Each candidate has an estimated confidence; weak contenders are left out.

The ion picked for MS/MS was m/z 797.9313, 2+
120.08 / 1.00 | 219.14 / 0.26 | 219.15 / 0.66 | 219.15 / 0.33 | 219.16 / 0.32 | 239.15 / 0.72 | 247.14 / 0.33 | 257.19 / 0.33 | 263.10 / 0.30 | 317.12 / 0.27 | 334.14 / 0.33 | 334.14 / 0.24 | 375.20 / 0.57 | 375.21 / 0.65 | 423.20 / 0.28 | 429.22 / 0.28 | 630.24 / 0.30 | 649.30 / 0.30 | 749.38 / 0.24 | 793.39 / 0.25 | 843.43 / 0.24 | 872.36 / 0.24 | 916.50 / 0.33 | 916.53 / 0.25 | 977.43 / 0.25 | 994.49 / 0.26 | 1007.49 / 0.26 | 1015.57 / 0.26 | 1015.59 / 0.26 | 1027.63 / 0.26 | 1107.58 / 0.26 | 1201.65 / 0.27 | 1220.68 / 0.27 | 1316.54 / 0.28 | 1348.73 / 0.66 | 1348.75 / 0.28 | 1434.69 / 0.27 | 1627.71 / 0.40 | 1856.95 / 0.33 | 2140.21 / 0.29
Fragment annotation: 375.20 = y3 +KNN; 916.50 = y8; 1015.57 = y9 +V; 1201.65 = y11 +DA; 1348.73 = y12 +F; 247.14 = b2 +FV; 994.49 = b9; 1107.58 = b10 +I; 1220.68 = b11 +I; 1348.75 = b12 +K; 219.15 = a2; 334.14 = internal FDA; 120.08 = imm. F
ID: FVFDAVTDVIIKNN
P(correct): 0.99
Matched intensity: 39%
Bonds covered: 8 of 13
Residues whose order the peaks leave open: F1-V2, D4-A5, T7-V9

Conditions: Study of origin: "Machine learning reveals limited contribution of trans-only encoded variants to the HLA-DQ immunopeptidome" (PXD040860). Species of origin: Homo sapiens. The sample: run type: fraction series; strain: IHW09063; material: HLA-homozygous B lymphoblastoid cells; medium: RPMI with 15% fetal bovine serum and sodium pyruvate; extract: HLA-DQ-bound peptides (SPVL3 antibody affinity eluate); fraction: RP-HPLC fraction 25. The samples were not digested with a protease. Instrument for these spectra: TripleTOF 5600.